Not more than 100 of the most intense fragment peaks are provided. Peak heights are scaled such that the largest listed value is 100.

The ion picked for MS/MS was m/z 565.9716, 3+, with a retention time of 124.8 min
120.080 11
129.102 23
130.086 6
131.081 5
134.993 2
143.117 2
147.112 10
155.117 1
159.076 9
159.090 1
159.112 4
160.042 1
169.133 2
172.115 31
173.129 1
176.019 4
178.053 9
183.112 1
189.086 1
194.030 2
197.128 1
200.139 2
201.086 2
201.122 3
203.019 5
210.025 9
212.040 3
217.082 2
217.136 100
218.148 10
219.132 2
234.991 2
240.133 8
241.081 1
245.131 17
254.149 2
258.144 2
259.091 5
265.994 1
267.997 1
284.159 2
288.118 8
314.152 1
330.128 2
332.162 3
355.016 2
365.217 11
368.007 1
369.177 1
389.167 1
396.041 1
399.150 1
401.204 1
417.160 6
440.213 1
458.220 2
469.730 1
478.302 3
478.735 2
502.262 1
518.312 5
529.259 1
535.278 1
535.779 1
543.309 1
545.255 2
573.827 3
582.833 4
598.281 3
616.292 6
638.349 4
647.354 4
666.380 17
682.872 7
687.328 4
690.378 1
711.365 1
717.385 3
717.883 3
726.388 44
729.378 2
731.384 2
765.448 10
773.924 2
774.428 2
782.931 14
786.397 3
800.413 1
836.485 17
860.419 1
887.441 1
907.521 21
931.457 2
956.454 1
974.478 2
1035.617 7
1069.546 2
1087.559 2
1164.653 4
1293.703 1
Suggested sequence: MLSAEEKAAVTSLFAK
Probability: 0.99
PTMs: none
Chemical formula: C75H126N18O24S
Calculated mass: 1694.8913 Da
Mass error: +1.0 ppm
Bonds covered: 14 of 15
Protein match: Hemoglobin fetal subunit beta (P02081)
Observed mass: 1694.893 Da
Ion assignments: 120.080 (immonium F) | 129.102 (y1-H2O) | 130.086 (y1-NH3) | 131.081 (int SA-CO) | 147.112 (y1) | 159.076 (int SA) | 183.112 (y3^2+) | 189.086 (int TS) | 200.139 (y2-H2O) | 201.086 (int AE) | 201.122 (y2-NH3) | 217.136 (a2) | 218.148 (y2) | 240.133 (int EK-H2O) | 241.081 (int EE-H2O) | 245.131 (b2) | 258.144 (int EK) | 259.091 (int EE) | 288.118 (int SAE) | 314.152 (b3-H2O) | 330.128 (int AEE) | 332.162 (b3) | 365.217 (y3) | 401.204 (int LSAE) | 417.160 (int SAEE) | 458.220 (int AEEK) | 478.302 (y4) | 518.312 (y10^2+) | 573.827 (y11-H2O^2+) | 582.833 (y11^2+) | 638.349 (y12-H2O^2+) | 647.354 (y12^2+) | 666.380 (y6) | 682.872 (y13^2+) | 717.385 (y14-H2O^2+) | 717.883 (y14-H2O^2+ 13C) | 726.388 (y14^2+) | 765.448 (y7) | 773.924 (y15-H2O^2+) | 774.428 (y15-H2O^2+ 13C) | 782.931 (y15^2+) | 836.485 (y8) | 860.419 (b8) | 907.521 (y9) | 931.457 (b9) | 1035.617 (y10) | 1164.653 (y11) | 1293.703 (y12)

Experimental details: Species in the dataset: Homo sapiens and Mus musculus. The peptides result from digestion with trypsin. The mass spectrometer used for acquisition was Q Exactive.